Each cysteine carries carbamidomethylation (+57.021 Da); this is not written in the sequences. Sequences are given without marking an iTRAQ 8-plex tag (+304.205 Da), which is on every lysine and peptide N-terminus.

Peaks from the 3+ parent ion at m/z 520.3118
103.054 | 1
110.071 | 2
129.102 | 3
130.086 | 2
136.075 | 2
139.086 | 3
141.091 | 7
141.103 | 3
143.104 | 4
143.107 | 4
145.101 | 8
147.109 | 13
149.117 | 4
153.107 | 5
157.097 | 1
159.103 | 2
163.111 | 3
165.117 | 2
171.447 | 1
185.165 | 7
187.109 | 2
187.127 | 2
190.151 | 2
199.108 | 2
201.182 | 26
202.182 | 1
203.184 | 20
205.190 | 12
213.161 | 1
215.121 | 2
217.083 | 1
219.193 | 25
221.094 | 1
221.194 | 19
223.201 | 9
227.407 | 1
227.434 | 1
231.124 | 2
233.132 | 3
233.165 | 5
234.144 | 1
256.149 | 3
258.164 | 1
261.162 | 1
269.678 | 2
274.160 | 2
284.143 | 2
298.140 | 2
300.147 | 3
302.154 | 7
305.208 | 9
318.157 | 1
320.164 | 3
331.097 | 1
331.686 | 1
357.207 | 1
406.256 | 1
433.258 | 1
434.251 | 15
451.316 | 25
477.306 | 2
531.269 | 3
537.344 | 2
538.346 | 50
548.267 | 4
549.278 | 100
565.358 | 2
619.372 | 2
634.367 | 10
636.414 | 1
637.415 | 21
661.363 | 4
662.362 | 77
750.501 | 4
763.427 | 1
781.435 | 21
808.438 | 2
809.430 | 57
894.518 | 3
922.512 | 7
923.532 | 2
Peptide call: EDLFIVSK
Estimated probability: 0.99
Modifications: only the fixed ones; Chemical formula: C58[13C]14H119N15[15N]2O20; Calculated monoisotopic mass: 1557.9228 Da; Bond coverage: 7 of 7; Stretches of unproven order: none
Assignments: 451.316 -> y1, 538.346 -> y2, 269.678 -> y2²⁺, 637.415 -> y3, 750.501 -> y4, 434.251 -> b1, 549.278 -> b2, 662.362 -> b3, 809.430 -> b4, 922.512 -> b5, 261.162 -> y2-NH3²⁺, 531.269 -> b2-H2O, 406.256 -> a1, 634.367 -> a3, 781.435 -> a4, 894.518 -> a5, 187.109 -> VS internal, 305.208 -> tag ion

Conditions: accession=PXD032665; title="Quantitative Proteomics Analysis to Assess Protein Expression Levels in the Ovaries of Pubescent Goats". Sample origin: Capra hircus. Conditions of this sample: strain: Anhui white goat; material: ovary; itraq mix: prepubertal and pubertal ovaries. Cleavage enzyme: trypsin. Acquisition instrument: Q Exactive HF.